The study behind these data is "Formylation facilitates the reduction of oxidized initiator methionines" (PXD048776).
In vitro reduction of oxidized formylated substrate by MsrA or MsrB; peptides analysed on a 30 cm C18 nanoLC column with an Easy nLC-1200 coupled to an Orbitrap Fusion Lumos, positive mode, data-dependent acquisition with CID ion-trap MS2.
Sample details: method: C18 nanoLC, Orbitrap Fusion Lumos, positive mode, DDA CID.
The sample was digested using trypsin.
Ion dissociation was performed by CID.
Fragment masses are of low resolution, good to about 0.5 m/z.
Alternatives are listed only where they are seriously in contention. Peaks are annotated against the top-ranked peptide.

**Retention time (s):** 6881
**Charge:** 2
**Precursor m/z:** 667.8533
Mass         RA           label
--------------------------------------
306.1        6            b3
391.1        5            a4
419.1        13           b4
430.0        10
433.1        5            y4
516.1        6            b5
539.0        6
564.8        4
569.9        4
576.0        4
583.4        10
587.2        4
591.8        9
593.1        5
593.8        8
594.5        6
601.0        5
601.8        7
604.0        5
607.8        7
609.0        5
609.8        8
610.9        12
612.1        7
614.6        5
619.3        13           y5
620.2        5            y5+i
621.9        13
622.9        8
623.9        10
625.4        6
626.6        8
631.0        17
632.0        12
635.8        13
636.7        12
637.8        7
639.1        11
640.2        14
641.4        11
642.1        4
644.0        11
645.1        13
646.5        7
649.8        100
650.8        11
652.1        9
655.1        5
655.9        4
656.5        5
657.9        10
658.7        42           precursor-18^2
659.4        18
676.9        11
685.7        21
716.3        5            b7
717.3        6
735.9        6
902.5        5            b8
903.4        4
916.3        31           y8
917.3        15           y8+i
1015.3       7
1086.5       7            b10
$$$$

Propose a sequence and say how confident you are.
YAAIPLSWLATE (0.99)

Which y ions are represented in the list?
y4, y5 and y8.

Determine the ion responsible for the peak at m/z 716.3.
m/z 716.3 = b7; the first 7 residues (YAAIPLS), charge 1+.

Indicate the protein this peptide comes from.
Uncharacterized protein YgeY (ygeY, P65809), residues 392 to 403.